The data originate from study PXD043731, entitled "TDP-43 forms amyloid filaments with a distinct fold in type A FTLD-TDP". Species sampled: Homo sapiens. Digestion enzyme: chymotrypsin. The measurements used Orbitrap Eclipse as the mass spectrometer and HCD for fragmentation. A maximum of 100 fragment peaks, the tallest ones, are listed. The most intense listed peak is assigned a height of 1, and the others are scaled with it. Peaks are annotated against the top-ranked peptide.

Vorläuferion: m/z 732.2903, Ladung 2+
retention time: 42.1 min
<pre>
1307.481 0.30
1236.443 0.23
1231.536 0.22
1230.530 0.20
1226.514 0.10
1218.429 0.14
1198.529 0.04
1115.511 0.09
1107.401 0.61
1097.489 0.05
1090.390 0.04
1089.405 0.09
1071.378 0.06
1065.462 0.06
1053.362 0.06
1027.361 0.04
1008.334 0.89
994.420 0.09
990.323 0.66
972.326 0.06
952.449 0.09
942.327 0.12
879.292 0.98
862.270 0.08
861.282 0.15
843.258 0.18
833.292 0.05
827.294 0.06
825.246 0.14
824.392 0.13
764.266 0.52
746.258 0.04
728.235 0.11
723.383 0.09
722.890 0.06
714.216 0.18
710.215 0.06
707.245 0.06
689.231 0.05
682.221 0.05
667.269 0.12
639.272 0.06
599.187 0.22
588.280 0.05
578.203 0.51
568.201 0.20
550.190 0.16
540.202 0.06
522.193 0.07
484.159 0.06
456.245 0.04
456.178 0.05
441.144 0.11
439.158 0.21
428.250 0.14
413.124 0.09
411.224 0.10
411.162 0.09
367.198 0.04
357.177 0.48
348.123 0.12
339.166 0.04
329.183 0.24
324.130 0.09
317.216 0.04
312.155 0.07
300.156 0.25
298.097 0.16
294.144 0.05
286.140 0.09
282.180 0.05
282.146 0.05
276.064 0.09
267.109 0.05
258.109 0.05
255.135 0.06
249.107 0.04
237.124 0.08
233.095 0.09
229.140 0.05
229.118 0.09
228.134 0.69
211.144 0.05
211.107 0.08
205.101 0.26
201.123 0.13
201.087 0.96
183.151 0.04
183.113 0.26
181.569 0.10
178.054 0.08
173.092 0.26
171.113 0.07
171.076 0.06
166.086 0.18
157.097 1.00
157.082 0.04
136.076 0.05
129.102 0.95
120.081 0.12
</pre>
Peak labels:
y1 166.086
y3 441.144
y4 578.203
y5 707.245
y6 764.266
y7 879.292
y8 1008.334
y9 1107.401
y10 1236.443
y11 1307.481
b2 157.097
b3 228.134
b4 357.177
b5 456.245
y5-H2O 689.231
y6-H2O 746.258
y7-H2O 861.282
y7-NH3 862.270
y8-H2O 990.323
y10-H2O 1218.429
b4-H2O 339.166
a2 129.102
a4 329.183
a5 428.250
internal VA 171.113
internal AE-CO 173.092
internal AE 201.087
internal EV-CO 201.123
internal EV-H2O 211.107
internal EV 229.118
internal EH 267.109
internal C[Carbamidomethyl]D 276.064
internal VAE-H2O 282.146
internal HC[Carbamidomethyl] 298.097
internal VAE 300.156
internal GEH 324.130
internal HC[Carbamidomethyl]D 413.124
internal N[Deamidated]GEH 439.158
internal GEHC[Carbamidomethyl] 484.159
Imm-F 120.081
b3 iso1 229.140
Possible identities:
1. GVAEVEN[Deamidated]GEHC[Carbamidomethyl]DF, 0.99
Mods: deamidation on N7 and carbamidomethylation on C11 | Formula: C60H86N16O25S | Explained intensity: 69% | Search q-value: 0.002 | Protein: Septin-7 (SEPTIN7, Q16181) | Taxon: Homo sapiens | Precursor neutral mass: 1462.566 Da | Order not shown by the fragments: G1-V2, C11-D12